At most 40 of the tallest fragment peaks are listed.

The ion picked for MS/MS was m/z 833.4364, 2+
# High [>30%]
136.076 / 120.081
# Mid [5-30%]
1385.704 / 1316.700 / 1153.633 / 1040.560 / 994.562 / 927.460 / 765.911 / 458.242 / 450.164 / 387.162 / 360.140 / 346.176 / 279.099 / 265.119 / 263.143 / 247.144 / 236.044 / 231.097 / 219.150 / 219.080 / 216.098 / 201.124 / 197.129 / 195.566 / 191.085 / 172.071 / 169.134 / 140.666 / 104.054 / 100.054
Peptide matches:
- FVLSAGHGSALLYSML: 90%
PTMs: none
Elemental formula: C77H120N18O21S
Monoisotopic mass: 1664.8596 Da
Precursor mass error: -0.8 ppm
Intensity explained: 72%
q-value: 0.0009
Source protein: Transketolase (tkt, P45694)
Protein positions: 61-76
Neutral mass: 1664.858 Da
Specificity: one end was not made by the enzyme
Fragment ions: 263.14 [y2]; 247.14 [b2]; 927.46 [b10]; 1040.56 [b11]; 1153.63 [b12]; 1316.70 [b13]; 1385.70 [b14-18]; 219.15 [a2]; 191.09 [internal SM-28]; 201.12 [internal LS]; 216.10 [internal SAG]; 219.08 [internal SM]; 104.05 [Imm-M]; 120.08 [Imm-F]; 136.08 [Imm-Y]

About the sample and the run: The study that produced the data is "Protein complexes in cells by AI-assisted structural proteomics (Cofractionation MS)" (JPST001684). The sample was obtained from Bacillus subtilis subsp. subtilis str. 168. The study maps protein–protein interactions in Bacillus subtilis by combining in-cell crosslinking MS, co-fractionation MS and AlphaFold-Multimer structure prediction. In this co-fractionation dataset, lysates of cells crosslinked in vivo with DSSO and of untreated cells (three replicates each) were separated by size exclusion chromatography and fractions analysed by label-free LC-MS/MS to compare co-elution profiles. Sample details: strain: 168. Digestion protease: trypsin. Analysis was carried out on Q Exactive.